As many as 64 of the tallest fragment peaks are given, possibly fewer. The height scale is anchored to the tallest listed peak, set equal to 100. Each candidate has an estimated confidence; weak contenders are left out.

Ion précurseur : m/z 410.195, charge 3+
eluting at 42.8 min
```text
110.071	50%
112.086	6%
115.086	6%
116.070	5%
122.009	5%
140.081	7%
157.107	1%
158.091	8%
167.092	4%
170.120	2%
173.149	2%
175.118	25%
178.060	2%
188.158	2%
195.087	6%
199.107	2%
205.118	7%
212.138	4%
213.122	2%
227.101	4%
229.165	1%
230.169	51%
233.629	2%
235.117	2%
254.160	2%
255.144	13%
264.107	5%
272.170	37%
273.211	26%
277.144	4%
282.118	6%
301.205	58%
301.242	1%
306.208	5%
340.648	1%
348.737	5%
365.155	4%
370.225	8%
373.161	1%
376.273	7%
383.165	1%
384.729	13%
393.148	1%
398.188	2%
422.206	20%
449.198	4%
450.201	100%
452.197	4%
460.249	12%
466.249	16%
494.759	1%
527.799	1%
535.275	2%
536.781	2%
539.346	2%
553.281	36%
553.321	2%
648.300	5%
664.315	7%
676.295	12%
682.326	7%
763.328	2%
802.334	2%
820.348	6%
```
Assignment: [+229.1629]-AC[+45.9877]PESGHPR (prob. 99%)
Modified residues: a TMT 6/10/11-plex tag on the N-terminus and methylthio (MMTS) blocking on C2
Elemental formula: C47[13C]4H82N15[15N]O15S2
Intensity explained: 82%
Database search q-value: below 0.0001
From protein: SID1 transmembrane family member 2 (Sidt2, D3ZEH5)
Residues: 334-342
Species: Rattus norvegicus
Precursor neutral mass: 1227.563 Da
Order taken from the database: none
Peaks accounted for: 175.118 y1; 272.170 y2; 205.118 y3++; 466.249 y4; 233.629 y4++; 553.281 y5; 277.144 y5++; 682.326 y6; 301.205 b1; 450.201 b2; 676.295 b4; 763.328 b5; 820.348 b6; 157.107 y1-H2O; 158.091 y1-NH3; 254.160 y2-H2O; 255.144 y2-NH3; 535.275 y5-H2O; 664.315 y6-H2O; 802.334 b6-H2O; 273.211 a1; 422.206 a2; 648.300 a4; 167.092 internal-GH-CO; 195.087 internal-GH; 199.107 internal-PE-CO; 227.101 internal-PE; 235.117 internal-HP; 264.107 internal-SGH-H2O; 282.118 internal-SGH; 110.071 immonium H; 112.086 immonium R-NH3; 230.169 tag ion

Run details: Species listed for the study: Mus musculus and Rattus norvegicus. The enzyme used for digestion was trypsin. The instrument was Q Exactive HF.